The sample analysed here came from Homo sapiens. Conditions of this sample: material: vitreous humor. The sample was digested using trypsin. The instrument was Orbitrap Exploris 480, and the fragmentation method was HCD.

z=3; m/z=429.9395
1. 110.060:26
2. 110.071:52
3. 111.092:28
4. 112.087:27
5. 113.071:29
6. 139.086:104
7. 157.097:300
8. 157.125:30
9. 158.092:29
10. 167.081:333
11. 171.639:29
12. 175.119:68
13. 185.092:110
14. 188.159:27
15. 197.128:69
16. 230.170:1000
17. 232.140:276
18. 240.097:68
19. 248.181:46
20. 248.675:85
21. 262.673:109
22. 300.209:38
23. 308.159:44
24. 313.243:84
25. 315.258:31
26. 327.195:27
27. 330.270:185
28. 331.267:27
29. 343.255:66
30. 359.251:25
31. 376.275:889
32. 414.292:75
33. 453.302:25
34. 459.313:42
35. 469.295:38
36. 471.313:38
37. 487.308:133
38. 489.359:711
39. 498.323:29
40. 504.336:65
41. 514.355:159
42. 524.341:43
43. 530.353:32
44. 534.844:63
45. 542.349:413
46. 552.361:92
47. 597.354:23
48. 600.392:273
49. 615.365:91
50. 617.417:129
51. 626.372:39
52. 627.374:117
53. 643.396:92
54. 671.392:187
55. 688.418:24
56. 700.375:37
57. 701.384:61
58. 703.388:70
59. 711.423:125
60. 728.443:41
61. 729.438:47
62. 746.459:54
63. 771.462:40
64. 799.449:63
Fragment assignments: 376.28 is y1 +K(tmt), 489.36 is y2 +L, 617.42 is y3 +Q, 746.46 is y4 +E, 414.29 is b2 +(tmt)-AL, 542.35 is b3 +Q, 671.39 is b4 +E, 799.45 is b5 +Q, 359.25 is y1-NH3, 600.39 is y3-NH3, 728.44 is y4-H2O, 729.44 is y4-NH3, 524.34 is b3-H2O, 514.36 is a3, 643.40 is a4, 230.17 is tag ion
Peptide: (tmt)-ALQEQLK(tmt)
Confidence in the match: 40%
Could also be: (tmt)-QLAEQIK(tmt), probability 35%
The fragments do not clearly separate these candidates.
Measured neutral mass: 1286.797 Da